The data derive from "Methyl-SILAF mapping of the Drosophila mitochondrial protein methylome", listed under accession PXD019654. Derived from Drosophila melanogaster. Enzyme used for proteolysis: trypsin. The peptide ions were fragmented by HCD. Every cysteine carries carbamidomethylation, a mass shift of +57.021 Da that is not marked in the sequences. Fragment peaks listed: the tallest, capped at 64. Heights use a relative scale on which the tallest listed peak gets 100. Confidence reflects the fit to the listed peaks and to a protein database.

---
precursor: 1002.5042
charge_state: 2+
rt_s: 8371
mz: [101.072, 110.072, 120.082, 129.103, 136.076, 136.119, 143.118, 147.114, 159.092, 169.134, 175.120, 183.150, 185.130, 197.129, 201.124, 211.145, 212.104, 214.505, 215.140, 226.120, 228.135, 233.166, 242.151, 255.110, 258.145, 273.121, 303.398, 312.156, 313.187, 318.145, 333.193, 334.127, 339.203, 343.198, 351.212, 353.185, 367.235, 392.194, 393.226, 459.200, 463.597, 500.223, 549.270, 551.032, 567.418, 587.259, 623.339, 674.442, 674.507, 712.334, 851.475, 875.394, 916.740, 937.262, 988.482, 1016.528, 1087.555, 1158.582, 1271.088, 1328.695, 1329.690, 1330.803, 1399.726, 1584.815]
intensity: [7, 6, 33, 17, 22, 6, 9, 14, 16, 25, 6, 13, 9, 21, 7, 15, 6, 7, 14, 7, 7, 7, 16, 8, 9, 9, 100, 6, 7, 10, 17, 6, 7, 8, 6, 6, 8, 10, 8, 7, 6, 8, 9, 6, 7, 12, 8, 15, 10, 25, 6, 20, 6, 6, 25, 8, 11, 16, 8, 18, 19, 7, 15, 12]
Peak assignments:
F immonium 120.082
y(5) 712.334
y(7) 988.482
Y immonium 136.076
y(6) 875.394
y(11) isotope 1329.690
y(11) 1328.695
y(1)-H2O 129.103
y(2) 333.193
W immonium 159.092
internal-AGL 242.151
y(9) 1158.582
y(12) 1399.726
y(1) 147.114
b(8)-H2O 587.259
y(15) 1584.815
y(8) 1087.555
y(4) 549.270
b(4) 273.121
b(4)-H2O 255.110
b(13) 1016.528
b(6)-H2O 459.200
internal-AAGL 313.187
ID: SGAGFGGAAGLAVLYYTDWK, probability 99%
Mods: none
Calculated mass: 2002.9789 Da
Error: +7.5 ppm
Bonds covered: 12 of 19
Species: Drosophila melanogaster
Neutral mass: 2002.994 Da
Order taken from the database: S1-G4, G6-A8, G10-L11, T17-D18